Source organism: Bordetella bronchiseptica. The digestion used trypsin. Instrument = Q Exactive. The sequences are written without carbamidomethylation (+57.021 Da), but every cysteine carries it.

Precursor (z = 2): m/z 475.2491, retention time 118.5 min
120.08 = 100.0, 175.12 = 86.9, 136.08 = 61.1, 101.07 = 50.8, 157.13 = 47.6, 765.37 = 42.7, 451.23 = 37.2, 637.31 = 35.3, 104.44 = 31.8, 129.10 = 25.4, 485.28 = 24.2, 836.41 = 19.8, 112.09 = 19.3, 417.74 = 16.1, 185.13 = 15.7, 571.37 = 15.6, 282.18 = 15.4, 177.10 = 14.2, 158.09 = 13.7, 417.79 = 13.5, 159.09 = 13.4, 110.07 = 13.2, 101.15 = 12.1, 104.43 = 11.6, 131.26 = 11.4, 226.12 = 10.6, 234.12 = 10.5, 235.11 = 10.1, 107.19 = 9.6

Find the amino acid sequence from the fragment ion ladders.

Precursor at m/z 475.2491 and 2+, hence neutral mass 948.484 Da.

y series, read from the C-terminus, beginning at water plus a proton (19.018):
y1 175.12: +156.10 = R
y3 451.23: +276.11 = a mass that would fit E + F
y4 637.31: +186.08 = W
y5 765.37: +128.06 = Q
y6 836.41: +71.04 = A
Going from the last y ion to the whole peptide (MH+): 113.08 = L/I

That gives LAQW<gap 276.11>R; these steps do not settle the rest. I and L are not distinguished.

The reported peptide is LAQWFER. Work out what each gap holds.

276.11: FE, 276.111 by calculation
Total: 948.482 Da calculated, 948.484 Da from the precursor.

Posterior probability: 99%
Assigned peaks: imm Q = 101.07, imm R-NH3 = 112.09, imm F = 120.08, a(2) = 157.13, y(1)-NH3 = 158.09, imm W = 159.09, y(1) = 175.12, b(2) = 185.13, y(3) = 451.23, y(4) = 637.31, y(5) = 765.37, y(6) = 836.41